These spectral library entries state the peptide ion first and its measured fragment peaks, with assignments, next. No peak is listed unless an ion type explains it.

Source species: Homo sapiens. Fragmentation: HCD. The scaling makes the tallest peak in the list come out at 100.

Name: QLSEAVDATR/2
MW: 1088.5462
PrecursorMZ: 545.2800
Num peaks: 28
112.09 3 Imm-R-NH3
158.09 13 y1-NH3
159.08 3 internal-DA-CO
173.09 3 internal-AT
173.13 4 internal-LS-CO
175.12 34 y1
187.07 3 internal-DA
189.09 28 internal-SE-CO
199.07 30 internal-SE-H2O
201.12 4 internal-LS
214.16 5 a2
217.08 23 internal-SE
224.14 4 b2-H2O
259.14 11 y2-NH3
270.11 5 internal-SEA-H2O
276.17 14 y2
288.12 5 internal-SEA
311.17 3 b3-H2O
347.20 100 y3
445.21 11 y4-NH3
462.23 83 y4
536.27 6 parent-H2O²⁺
536.77 9 parent-NH3²⁺
561.30 35 y5
632.34 43 y6
761.38 10 y7
848.41 23 y8
961.50 5 y9
Estimated confidence: firm, 99%

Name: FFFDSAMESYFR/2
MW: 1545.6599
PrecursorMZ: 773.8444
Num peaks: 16
120.08 100 Imm-F
136.08 14 Imm-Y
175.12 12 y1
267.15 68 a2
295.15 29 b2
305.16 2 y2-NH3
322.19 2 y2
350.14 4 internal-FDS
442.22 3 b3
572.29 10 y4
701.33 11 y5
832.37 21 y6
903.41 17 y7
990.45 25 y8
1105.47 27 y9
1252.55 35 y10
Estimated confidence: firm, 99%

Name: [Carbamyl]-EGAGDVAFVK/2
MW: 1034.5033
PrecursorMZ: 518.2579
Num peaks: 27
102.05 8 Imm-E
120.08 49 Imm-F
129.10 100 y1-H2O
130.09 31 y1-NH3
145.06 35 a1
147.11 59 y1
202.08 55 a2
228.17 5 y2-H2O
230.08 85 b2
244.09 8 internal-AGD
246.18 34 y2
272.12 28 internal-GDV
273.12 5 a3
283.10 7 b3-H2O
286.14 11 internal-DVA
301.11 10 b3
318.18 18 internal-VAF
343.16 37 internal-AGDV
393.25 28 y3
455.15 4 b5-H2O
464.29 31 y4
473.16 8 b5
563.35 22 y5
678.38 11 y6
735.40 45 y7
806.44 16 y8
863.46 5 y9
Estimated confidence: firm, 99%